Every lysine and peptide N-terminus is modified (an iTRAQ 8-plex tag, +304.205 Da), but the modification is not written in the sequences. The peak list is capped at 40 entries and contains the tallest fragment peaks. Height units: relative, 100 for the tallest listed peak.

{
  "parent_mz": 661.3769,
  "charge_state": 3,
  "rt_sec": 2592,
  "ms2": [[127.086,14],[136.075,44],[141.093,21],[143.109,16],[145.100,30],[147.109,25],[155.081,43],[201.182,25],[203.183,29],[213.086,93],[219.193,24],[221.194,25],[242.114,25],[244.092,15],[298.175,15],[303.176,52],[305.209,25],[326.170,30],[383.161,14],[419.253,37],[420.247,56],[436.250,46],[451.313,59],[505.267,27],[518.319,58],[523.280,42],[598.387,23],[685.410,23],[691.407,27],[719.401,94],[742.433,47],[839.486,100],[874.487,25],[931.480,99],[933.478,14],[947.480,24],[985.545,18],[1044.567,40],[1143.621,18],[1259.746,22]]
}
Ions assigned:
- 451.313: y1+ +K
- 598.387: y2+ +F
- 685.410: y3+ +S
- 742.433: y4+ +G
- 839.486: y5+ +P
- 420.247: y5++
- 436.250: b1+ +M
- 523.280: b2+ +S
- 719.401: b4+ +PV
- 931.480: b6+ +PD
- 1044.567: b7+ +L
- 1143.621: b8+ +V
- 505.267: b2-H2O+
- 691.407: a4+
- 127.086: internal-PG-CO
- 155.081: internal-PG
- 213.086: internal-PD
- 326.170: internal-PDL
- 305.209: tag ion
Best hit: MSPVPDLVPGSFK - high
Calculated mass: 1981.1168 Da
Precursor mass error: -4.0 ppm
Intensity explained: 62%
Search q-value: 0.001
Observed mass: 1981.109 Da

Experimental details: The study asks how obesity changes the protein cargo of circulating small extracellular vesicles (sEVs) and how this affects breast cancer. Plasma sEVs from C57BL/6 mice fed a high fat diet or a matched control diet (4 female and 4 male each) were profiled by iTRAQ 8-plex quantitative proteomics, with all groups pooled into one labelled mixture. Experimental condition: organism: Mus musculus; strain: C57BL/6; material: circulating small extracellular vesicles from blood; extract: ultracentrifugation-purified small extracellular vesicles, tryptic peptides; diet: control diet and high fat diet samples mixed (iTRAQ). Digestion protease: trypsin. MS used: Q Exactive.